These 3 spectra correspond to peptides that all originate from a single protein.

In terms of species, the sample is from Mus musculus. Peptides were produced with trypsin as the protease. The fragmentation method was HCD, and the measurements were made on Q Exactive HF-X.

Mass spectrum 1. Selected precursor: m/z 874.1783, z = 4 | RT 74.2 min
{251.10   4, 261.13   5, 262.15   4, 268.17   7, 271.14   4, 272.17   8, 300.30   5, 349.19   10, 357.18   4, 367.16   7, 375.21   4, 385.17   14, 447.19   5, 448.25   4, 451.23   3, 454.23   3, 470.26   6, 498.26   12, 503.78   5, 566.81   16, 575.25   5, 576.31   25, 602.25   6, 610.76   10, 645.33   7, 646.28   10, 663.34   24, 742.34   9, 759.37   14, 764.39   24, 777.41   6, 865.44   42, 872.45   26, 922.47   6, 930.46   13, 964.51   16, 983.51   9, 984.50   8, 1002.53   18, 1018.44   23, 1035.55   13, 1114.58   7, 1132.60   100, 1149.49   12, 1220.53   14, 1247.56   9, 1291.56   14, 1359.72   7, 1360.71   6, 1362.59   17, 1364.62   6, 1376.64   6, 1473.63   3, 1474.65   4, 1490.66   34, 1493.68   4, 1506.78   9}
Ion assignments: 262.15 [y2 +SR]; 349.19 [y3 +S]; 448.25 [y4 +V]; 576.31 [y6 +GA]; 663.34 [y7 +S]; 764.39 [y8 +T]; 865.44 [y9 +T]; 964.51 [y10 +V]; 1035.55 [y11 +A]; 1132.60 [y12 +P]; 566.81 [y12++]; 1359.72 [y14 +NL]; 1506.78 [y15 +F]; 1002.53 [y20++]; 1018.44 [b11]; 1149.49 [b12 +M]; 575.25 [b12++]; 1220.53 [b13 +A]; 610.76 [b13++]; 1291.56 [b14 +A]; 646.28 [b14++]; 1362.59 [b15 +A]; 1490.66 [b16 +Q]; 645.33 [y7-H2O]; 1114.58 [y12-H2O]; 602.25 [b13-NH3++]; 1473.63 [b16-NH3]; 268.17 [internal-PAV]; 271.14 [internal-AAQ]; 375.21 [internal-IFN]; 385.17 [internal-PGTE]; 470.26 [internal-PAVTT]; 498.26 [internal-PGTEI]
Potential peptides: {"KLNSSGGGDSDMAAAQPGTEIFNLPAVTTSGAVSSR": "99%"}

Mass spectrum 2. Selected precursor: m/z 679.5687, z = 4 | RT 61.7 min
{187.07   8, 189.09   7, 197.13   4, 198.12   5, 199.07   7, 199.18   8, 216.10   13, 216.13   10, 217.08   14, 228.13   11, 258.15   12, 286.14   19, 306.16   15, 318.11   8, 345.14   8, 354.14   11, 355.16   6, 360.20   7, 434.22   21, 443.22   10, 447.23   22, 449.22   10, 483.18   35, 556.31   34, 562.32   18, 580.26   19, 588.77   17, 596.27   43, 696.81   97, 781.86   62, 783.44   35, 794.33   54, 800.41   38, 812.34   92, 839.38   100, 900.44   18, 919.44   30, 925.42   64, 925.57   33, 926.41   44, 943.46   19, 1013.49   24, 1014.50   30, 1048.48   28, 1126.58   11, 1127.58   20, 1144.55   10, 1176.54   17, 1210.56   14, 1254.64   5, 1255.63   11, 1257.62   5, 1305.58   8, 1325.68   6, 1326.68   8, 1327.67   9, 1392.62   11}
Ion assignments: 306.16 [y2 +MR]; 434.22 [y3 +Q]; 562.32 [y4 +K]; 919.44 [y7 +NNE]; 1048.48 [y8 +E]; 1176.54 [y9 +Q]; 588.77 [y9++]; 1305.58 [y10 +E]; 1392.62 [y11 +S]; 696.81 [y11++]; 781.86 [y13++ +GL]; 839.38 [y14++ +D]; 217.08 [b2 +SE]; 354.14 [b3 +H]; 483.18 [b4 +E]; 596.27 [b5 +I]; 812.34 [b7 +SE]; 925.42 [b8 +I]; 1210.56 [b11 +IDG]; 580.26 [y9-NH3++]; 943.46 [y16-H2O++]; 199.07 [b2-H2O]; 794.33 [b7-H2O]; 189.09 [a2]; 286.14 [internal-IDG]; 345.14 [internal-SEQ]
Potential peptides: {"SEHEISEIIDGLSEQENNEKQMR": "99%"}
Likely co-fragmented peptide: KENALVQMADASQAQLAMNHLSGQR, 4+, precursor 678.59. Ions: 258.15 [b2]; 360.20 [y3]; 443.22 [b4]; 447.23 [y4]; 556.31 [b5]; 1013.49 [y9]; 1126.58 [y10]; 1254.64 [y11]; 1325.68 [y12]

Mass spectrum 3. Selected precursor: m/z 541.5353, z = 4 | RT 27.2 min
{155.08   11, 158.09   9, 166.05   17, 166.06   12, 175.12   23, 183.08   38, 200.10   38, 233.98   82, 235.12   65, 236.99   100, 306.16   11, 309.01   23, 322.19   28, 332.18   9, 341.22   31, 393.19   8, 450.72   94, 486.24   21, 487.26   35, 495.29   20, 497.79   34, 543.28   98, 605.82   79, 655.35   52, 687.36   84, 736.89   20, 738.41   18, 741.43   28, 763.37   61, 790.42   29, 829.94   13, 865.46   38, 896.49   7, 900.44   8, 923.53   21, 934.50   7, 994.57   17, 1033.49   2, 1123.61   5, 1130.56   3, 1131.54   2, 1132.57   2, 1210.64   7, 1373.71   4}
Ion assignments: 341.22 [y3 +PPK]; 495.29 [y5 +GP]; 738.41 [y7 +DK]; 923.53 [y9 +GK]; 994.57 [y10 +A]; 497.79 [y10++]; 1123.61 [y11 +E]; 1210.64 [y12 +S]; 605.82 [y12++]; 1373.71 [y13 +Y]; 687.36 [y13++]; 736.89 [y14++ +V]; 829.94 [y16++ +SV]; 865.46 [y17++ +A]; 655.35 [y19+++ +PH]; 200.10 [b2 +AQ]; 790.42 [b8]; 183.08 [b2-NH3]; 155.08 [internal-GP]; 235.12 [internal-PH]; 306.16 [internal-PHA]; 393.19 [internal-PHAS]
Potential peptides: {"AQPHASVVYSEAGKDKGPPPK": "99%"}

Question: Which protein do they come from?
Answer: Nuclear receptor corepressor 1 (Ncor1, Q60974).